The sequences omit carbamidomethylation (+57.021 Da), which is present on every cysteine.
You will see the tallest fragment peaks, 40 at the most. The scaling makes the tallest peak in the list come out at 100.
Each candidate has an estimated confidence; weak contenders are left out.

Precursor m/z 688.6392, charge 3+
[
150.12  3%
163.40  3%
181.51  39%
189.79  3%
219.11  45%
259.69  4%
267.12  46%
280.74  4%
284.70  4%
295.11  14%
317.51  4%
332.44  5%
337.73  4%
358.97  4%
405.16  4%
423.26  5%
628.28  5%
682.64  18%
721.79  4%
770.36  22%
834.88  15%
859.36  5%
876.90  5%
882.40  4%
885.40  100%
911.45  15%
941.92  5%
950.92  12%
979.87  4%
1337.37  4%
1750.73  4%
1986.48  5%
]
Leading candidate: YMTEFQSHEPEFDYLK, probability 90%
Matched intensity: 61% | Organism: Chlamydomonas reinhardtii | Neutral mass: 2062.896 Da | Stretches of unproven order: F5-E9, P10-D13, Y14-K16
Peak identities: y(14)++ = 885.40, a(2)+ = 267.12, y(12)++ = 770.36, prec-H2O+++ = 682.64, y(7)+ = 911.45, y(13)++ = 834.88, b(2)+ = 295.11, y(15)++ = 950.92, y(3)+ = 423.26, y(15)-H2O++ = 941.92, y(14)-NH3++ = 876.90

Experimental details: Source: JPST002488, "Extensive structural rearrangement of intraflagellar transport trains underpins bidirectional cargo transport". The sample derives from Chlamydomonas reinhardtii. Recorded for this sample: strain: CC-4422 (dhc1b-3, mt+); genotype: dhc1b-3 temperature-sensitive dynein-2 heavy chain mutant; material: cilia; treatment: 34 °C for 10 hours, in situ DSSO cross-linking; medium: Tris-acetate-phosphate (TAP); extract: DSSO cross-linked peptides, size exclusion chromatography fraction; fraction: SEC B12. The protease here was trypsin. The experiment used Orbitrap Eclipse as its mass spectrometer.